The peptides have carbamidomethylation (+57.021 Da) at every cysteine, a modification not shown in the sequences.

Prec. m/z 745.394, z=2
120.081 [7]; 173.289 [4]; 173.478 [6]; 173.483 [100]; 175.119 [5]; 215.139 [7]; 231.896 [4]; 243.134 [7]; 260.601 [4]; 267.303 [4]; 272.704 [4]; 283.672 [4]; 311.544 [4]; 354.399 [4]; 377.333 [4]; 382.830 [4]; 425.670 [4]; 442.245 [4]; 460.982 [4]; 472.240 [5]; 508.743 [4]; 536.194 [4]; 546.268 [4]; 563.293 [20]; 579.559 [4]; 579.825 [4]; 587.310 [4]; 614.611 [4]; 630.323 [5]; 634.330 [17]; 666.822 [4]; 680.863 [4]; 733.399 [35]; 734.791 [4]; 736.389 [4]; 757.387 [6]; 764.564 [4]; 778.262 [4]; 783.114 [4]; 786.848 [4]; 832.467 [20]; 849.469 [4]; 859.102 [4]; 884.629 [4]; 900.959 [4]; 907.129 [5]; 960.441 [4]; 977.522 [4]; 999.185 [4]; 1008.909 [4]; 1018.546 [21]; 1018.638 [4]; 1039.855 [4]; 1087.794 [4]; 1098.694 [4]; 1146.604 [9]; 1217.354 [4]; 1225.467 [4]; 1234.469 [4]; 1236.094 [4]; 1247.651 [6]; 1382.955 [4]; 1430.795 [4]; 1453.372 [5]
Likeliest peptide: LETGAWVVAPQYR, 0.99
Mods: none
Elemental formula: C69H104N18O19
Cleavages seen: 8 of 12
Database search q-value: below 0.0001
Source protein: Uncharacterized protein (CHLRE_06g278264v5, A0A2K3DPD0)
Observed mass: 1488.773 Da
Residues the ladder does not order: L1-E2, G4-A5, P10-Y12
Fragment ions: y6 (733.399), y8 (1018.546), y7 (832.467), y4 (563.293), y5 (634.330), y10 (1146.604), b2 (243.134), a2 (215.139), y11 (1247.651), b7 (757.387), b5 (472.240), y1 (175.119), precursor-H2O(2+) (736.389), y4-NH3 (546.268)

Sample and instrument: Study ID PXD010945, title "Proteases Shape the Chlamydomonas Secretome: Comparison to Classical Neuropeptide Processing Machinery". Origin (species): Chlamydomonas reinhardtii. Sample details: material: soluble secretome of mating gametes; extract: SDS-PAGE gel slice, tryptic digest. The proteins were cleaved with trypsin. Spectra were recorded on Orbitrap Fusion using HCD fragmentation.